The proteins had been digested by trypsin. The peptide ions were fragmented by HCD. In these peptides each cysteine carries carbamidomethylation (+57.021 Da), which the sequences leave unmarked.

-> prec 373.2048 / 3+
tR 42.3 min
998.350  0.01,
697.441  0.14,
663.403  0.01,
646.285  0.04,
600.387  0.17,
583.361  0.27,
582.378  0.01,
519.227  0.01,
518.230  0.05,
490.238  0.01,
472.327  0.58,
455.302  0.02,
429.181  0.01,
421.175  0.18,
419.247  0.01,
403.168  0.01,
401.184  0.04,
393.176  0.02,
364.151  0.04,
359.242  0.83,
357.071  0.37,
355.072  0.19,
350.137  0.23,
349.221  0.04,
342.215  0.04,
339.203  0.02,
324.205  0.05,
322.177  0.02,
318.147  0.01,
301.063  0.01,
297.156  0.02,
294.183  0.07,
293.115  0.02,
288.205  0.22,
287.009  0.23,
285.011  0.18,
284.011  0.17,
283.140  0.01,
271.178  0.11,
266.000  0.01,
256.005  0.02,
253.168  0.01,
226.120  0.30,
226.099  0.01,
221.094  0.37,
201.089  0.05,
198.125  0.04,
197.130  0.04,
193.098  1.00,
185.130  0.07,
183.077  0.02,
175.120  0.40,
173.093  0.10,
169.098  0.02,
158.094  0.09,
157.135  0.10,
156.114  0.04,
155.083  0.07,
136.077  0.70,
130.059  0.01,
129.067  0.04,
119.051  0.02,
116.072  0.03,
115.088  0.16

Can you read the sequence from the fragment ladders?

The neutral mass of the precursor (m/z 373.2048, 3+) is 1116.593 Da.

The y ladder begins at 19.018 (water plus a proton) and is read from the C-terminus:
y1 175.120: +156.102 = R
y2 288.205: +113.085 = L/I
y3 359.242: +71.037 = A
y4 472.327: +113.085 = L/I
y5 600.387: +128.060 = Q
y6 697.441: +97.054 = P
Between the last y ion and the whole peptide (MH+): 420.16 = an unassigned stretch

b ladder (N-terminus first), start = proton (1.007):
b2 221.094: +220.087 = tentatively G + Y, order unknown
b3 350.137: +129.043 = E
b4 421.175: +71.038 = A
b5 518.230: +97.055 = P
b6 646.285: +128.055 = Q

These singly charged ions give only part of the sequence: [gap 220.087]EAPQLALR. L = Leu or Ile.

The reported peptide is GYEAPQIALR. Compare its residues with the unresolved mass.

The gap of 220.087 is GY, calculated 220.085.
The whole peptide comes to 1116.593 Da, against 1116.593 measured.

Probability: 0.99
Peak annotations: imm. Y 136.077, internal IA-28 157.135, y1-17 158.094, internal AP 169.098, internal EA-28 173.093, y1 175.120, internal EA-18 183.077, internal IA 185.130, a2 193.098, internal PQ-28 198.125, internal EA 201.089, b2 221.094, internal PQ 226.120, y2-17 271.178, y2 288.205, internal YE 293.115, internal APQ 297.156, internal PQI 339.203, y3-17 342.215, y6^2 349.221, b3 350.137, y3 359.242, internal YEA 364.151, a4 393.176, b4-18 403.168, b4 421.175, y4-17 455.302, y4 472.327, b5 518.230, y5-17 583.361, y5 600.387, b6 646.285, y6 697.441